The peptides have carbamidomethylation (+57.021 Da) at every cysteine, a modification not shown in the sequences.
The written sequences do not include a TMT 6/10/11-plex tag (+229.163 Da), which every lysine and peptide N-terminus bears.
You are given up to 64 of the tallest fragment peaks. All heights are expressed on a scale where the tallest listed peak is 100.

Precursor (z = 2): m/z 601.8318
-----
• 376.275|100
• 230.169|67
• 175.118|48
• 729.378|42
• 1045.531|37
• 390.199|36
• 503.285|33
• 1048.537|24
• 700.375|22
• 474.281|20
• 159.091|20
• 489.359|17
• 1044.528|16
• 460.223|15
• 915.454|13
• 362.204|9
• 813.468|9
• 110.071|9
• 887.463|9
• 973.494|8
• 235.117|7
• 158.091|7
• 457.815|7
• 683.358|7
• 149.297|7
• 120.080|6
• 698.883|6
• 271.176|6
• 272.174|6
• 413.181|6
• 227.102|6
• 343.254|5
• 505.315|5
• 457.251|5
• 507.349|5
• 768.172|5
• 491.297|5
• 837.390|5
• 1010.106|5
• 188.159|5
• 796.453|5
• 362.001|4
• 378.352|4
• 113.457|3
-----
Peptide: CLPEWLR [probable, 95%]
Theoretical neutral mass: 1201.6481 Da
Precursor mass error: +0.8 ppm
Share of listed intensity explained: 52%
Bonds covered: 5 of 6
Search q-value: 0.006
Precursor neutral mass: 1201.649 Da
Peak identities: 158.091 = y1-NH3, 159.091 = imm. W, 175.118 = y1, 227.102 = internal-PE, 230.169 = whole tag, 271.176 = y2-NH3, 362.204 = a1, 390.199 = b1, 413.181 = internal-PEW, 457.251 = y3-NH3, 474.281 = y3, 503.285 = b2, 700.375 = y5, 729.378 = b4, 813.468 = y6, 887.463 = a5, 915.454 = b5

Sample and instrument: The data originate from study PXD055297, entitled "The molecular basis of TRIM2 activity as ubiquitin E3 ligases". Organisms in this study: Homo sapiens and Mus musculus. The peptides come from proteins digested with trypsin. The fragments were produced by HCD.